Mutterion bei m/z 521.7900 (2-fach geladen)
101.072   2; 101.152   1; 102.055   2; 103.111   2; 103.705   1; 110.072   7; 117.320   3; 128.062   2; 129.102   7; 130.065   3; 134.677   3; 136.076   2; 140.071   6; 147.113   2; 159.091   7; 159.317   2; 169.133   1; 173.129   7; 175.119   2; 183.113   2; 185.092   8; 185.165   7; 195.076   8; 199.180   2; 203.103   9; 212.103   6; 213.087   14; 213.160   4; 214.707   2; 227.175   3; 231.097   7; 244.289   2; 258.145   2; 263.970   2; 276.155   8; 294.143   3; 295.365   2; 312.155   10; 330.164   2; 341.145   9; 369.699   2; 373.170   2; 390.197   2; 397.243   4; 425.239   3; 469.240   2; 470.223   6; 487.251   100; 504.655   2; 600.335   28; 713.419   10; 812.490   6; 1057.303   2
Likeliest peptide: ETVIIPNEK [very likely, 90%]
Modifications: none
Elemental formula: C46H79N11O16
Intensity explained: 74%
Backbone bonds with an ion: 7 of 8
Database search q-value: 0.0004
Taxon: Homo sapiens
Order not fixed by the main ion series: E1-T2
Ions assigned: a1 (102.055), y1-H2O (129.102), y1 (147.113), int VI-CO (185.165), int II-CO (199.180), a2 (203.103), int PN (212.103), b2-H2O (213.087), int VI (213.160), int II (227.175), b2 (231.097), y2-H2O (258.145), y2 (276.155), b3-H2O (312.155), b3 (330.164), int PNE (341.145), y3-NH3 (373.170), y3 (390.197), b4-H2O (425.239), y4-H2O (469.240), y4-NH3 (470.223), y4 (487.251), y5 (600.335), y6 (713.419), y7 (812.490)

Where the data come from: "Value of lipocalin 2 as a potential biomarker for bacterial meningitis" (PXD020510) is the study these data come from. In terms of species, the sample is from Homo sapiens. The sample: material: cerebrospinal fluid. Proteolysis: trypsin. Spectrometer: Q Exactive HF.